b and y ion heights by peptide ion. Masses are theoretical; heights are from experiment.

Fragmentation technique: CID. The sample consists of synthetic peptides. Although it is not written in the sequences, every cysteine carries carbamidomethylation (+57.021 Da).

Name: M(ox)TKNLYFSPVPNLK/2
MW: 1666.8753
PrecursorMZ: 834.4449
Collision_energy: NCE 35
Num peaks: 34
260.197 7 y2
374.240 10 y3
377.185 1 b3
451.261 3 y8 2+
471.293 100 y4
491.228 13 b4
501.242 7 b8 2+
532.792 4 y9 2+
549.768 3 b9 2+
570.361 6 y5
589.334 12 y10 2+
599.302 4 b10 2+
604.312 20 b5
646.356 14 y11 2+
667.414 40 y6
704.850 18 b12 2+
710.403 35 y12 2+
754.446 75 y7
760.927 13 y13 2+
761.392 22 b13 2+
767.376 24 b6
901.514 62 y8
914.444 21 b7
1001.476 19 b8
1064.578 51 y9
1098.529 1 b9
1177.662 30 y10
1197.597 53 b10
1291.704 41 y11
1294.650 2 b11
1408.693 6 b12
1419.799 5 y12
1520.847 5 y13
1521.777 7 b13

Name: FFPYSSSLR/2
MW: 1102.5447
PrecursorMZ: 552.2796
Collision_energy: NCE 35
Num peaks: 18
175.119 1 y1
231.637 1 y4 2+
275.153 1 y5 2+
288.203 1 y2
295.144 24 b2
375.235 1 y3
392.197 1 b3
405.211 100 y7 2+
462.267 2 y4
478.745 2 y8 2+
549.299 1 y5
642.292 1 b5
712.362 3 y6
729.324 1 b6
809.415 76 y7
816.356 1 b7
929.440 1 b8
956.484 1 y8

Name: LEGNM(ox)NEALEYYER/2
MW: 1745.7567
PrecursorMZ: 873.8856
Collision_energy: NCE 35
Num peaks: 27
243.134 1 b2
300.155 1 b3
304.162 7 y2
414.198 3 b4
467.225 45 y3
472.230 1 y7 2+
561.234 4 b5
630.288 100 y4
667.290 6 y10 2+
675.277 3 b6
724.312 6 y11 2+
752.822 33 y12 2+
759.331 85 y5
804.319 9 b7
817.344 7 y13 2+
943.452 63 y7
988.440 11 b9
1072.495 23 y8
1117.483 19 b10
1186.537 33 y9
1280.546 12 b11
1333.573 10 y10
1443.610 6 b12
1447.616 2 y11
1504.637 13 y12
1572.652 5 b13
1633.680 1 y13

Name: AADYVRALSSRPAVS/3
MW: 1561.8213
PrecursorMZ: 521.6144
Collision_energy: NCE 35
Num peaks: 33
205.118 1 y2
258.108 4 b3
265.158 1 y5 2+
276.155 1 y3
308.674 1 y6 2+
338.674 2 b6 2+
352.190 2 y7 2+
373.208 9 y4
374.193 4 b7 2+
408.732 2 y8 2+
421.172 3 b4
430.735 19 b8 2+
444.251 2 y9 2+
474.251 8 b9 2+
522.301 1 y10 2+
529.309 1 y5
571.836 15 y11 2+
595.817 16 b11 2+
616.341 7 y6
644.344 3 b12 2+
653.367 24 y12 2+
676.341 4 b6
679.862 10 b13 2+
703.373 29 y7
710.881 74 y13 2+
729.397 100 b14 2+
746.399 7 y14 2+
747.378 6 b7
816.457 1 y8
860.462 2 b8
887.495 1 y9
947.495 1 b9
1034.526 1 b10

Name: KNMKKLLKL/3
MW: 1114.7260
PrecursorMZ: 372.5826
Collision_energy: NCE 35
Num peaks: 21
132.102 11 y1
187.144 1 y3 2+
187.596 1 b3 2+
243.145 6 b2
251.644 2 b4 2+
260.197 9 y2
307.734 56 y5 2+
315.691 26 b5 2+
373.281 1 y3
374.186 1 b3
428.775 13 b7 2+
437.301 11 y7 2+
486.365 31 y4
492.823 79 b8 2+
494.323 81 y8 2+
502.281 100 b4
614.460 8 y5
630.376 1 b5
742.555 1 y6
743.460 1 b6
856.544 2 b7

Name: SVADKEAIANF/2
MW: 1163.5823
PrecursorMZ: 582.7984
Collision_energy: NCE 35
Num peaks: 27
166.086 1 y1
187.108 12 b2
251.137 1 b5 2+
258.145 3 b3
280.129 24 y2
351.166 43 y3
351.177 43 b7 2+
373.172 4 b4
396.716 1 y7 2+
407.719 2 b8 2+
454.230 1 y8 2+
464.250 24 y4
489.748 14 y9 2+
500.259 37 b10 2+
501.267 29 b5
535.287 4 y5
539.282 2 y10 2+
630.309 5 b6
664.330 4 y6
701.346 30 b7
792.425 5 y7
814.430 100 b8
885.468 44 b9
907.452 9 y8
978.489 55 y9
999.511 12 b10
1077.557 1 y10

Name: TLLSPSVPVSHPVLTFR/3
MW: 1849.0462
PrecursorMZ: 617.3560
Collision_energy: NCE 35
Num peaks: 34
212.121 1 y3 2+
215.139 14 b2
318.197 1 y5 2+
322.187 1 y2
328.223 7 b3
366.724 1 y6 2+
415.255 10 b4
423.235 1 y3
478.769 1 y8 2+
512.308 1 b5
528.303 1 y9 2+
536.319 19 y4
559.814 1 b11 2+
576.830 7 y10 2+
599.340 3 b6
608.340 2 b12 2+
626.364 1 y11 2+
635.388 1 y5
669.880 3 y12 2+
698.408 2 b7
714.417 1 b14 2+
718.406 68 y13 2+
732.440 1 y6
761.922 55 y14 2+
795.461 1 b8
818.464 100 y15 2+
838.475 1 b16 2+
869.499 1 y7
956.531 1 y8
981.562 1 b10
1118.620 1 b11
1152.652 2 y10
1215.673 1 b12
1251.721 1 y11

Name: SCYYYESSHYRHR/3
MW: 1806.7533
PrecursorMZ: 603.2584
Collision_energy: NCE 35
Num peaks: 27
175.119 1 y1
248.070 8 b2
312.178 1 y2
316.175 1 y4 2+
384.704 1 y5 2+
411.133 5 b3
428.220 1 y6 2+
471.736 4 y7 2+
536.258 6 y8 2+
574.197 6 b4
589.216 1 b9 2+
617.789 18 y9 2+
699.321 38 y10 2+
737.260 1 b5
748.799 1 b11 2+
768.401 1 y5
780.853 100 y11 2+
817.328 2 b12 2+
855.433 1 y6
860.868 1 y12 2+
866.303 1 b6
942.465 1 y7
953.335 1 b7
1040.367 1 b8
1177.426 1 b9
1340.489 1 b10
1496.590 1 b11

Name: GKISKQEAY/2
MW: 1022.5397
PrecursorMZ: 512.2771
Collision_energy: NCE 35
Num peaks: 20
182.081 17 y1
186.124 39 b2
253.118 13 y2
299.208 26 b3
319.661 1 y5 2+
321.700 1 b6 2+
363.177 1 y6 2+
382.161 2 y3
386.222 23 b7 2+
386.240 23 b4
419.719 2 y7 2+
421.740 67 b8 2+
483.766 4 y8 2+
514.335 1 b5
638.314 16 y5
642.393 9 b6
725.346 84 y6
771.436 22 b7
838.430 100 y7
842.473 32 b8

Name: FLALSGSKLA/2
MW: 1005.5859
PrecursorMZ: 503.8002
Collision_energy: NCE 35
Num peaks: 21
203.139 8 y2
261.160 31 b2
331.234 4 y3
332.197 24 b3
338.205 1 y7 2+
373.724 3 y8 2+
402.734 24 b8 2+
418.266 8 y4
430.266 1 y9 2+
445.281 72 b4
459.276 100 b9 2+
475.287 35 y5
532.313 14 b5
562.320 56 y6
589.334 2 b6
675.404 23 y7
676.366 12 b7
746.441 71 y8
804.461 59 b8
859.525 1 y9
917.545 23 b9

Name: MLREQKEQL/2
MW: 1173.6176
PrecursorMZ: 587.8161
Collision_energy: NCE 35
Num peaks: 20
245.132 5 b2
260.160 16 y2
323.182 5 y5 2+
389.203 6 y3
393.718 9 b6 2+
401.233 18 b3
458.239 30 b7 2+
465.754 4 y7 2+
517.298 18 y4
522.269 100 b8 2+
522.296 100 y8 2+
530.276 30 b4
645.357 8 y5
658.334 55 b5
774.399 5 y6
786.429 77 b6
915.472 54 b7
930.500 7 y7
1043.530 2 b8
1043.584 2 y8